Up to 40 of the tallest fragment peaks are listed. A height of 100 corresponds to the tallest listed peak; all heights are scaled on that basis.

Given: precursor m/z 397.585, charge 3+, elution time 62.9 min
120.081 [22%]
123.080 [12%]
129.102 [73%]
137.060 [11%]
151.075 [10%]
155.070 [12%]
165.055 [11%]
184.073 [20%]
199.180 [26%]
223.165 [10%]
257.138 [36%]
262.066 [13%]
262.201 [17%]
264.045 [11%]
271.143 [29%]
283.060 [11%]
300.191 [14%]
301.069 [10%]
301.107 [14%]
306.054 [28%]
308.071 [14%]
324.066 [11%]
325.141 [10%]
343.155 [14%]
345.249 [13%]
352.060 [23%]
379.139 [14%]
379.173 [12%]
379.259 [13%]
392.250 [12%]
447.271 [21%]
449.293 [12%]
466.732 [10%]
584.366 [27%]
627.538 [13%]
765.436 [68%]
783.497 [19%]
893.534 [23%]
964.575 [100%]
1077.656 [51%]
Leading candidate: ILAKIRWKY (99%)
Modifications: none
Formula: C59H95N15O11
Monoisotopic mass: 1189.7335 Da
Intensity explained: 36%
Bonds covered: 4 of 8
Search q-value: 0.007
Assigned peaks:
y7	964.575
y5	765.436
y8	1077.656
int KIRW	584.366
a2	199.180
y6	893.534
y6^2+	447.271

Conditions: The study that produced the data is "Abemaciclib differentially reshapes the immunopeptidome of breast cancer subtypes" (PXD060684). The biological source of the sample is Homo sapiens. There was no protease digestion in this experiment. The instrument in this experiment was LTQ FT.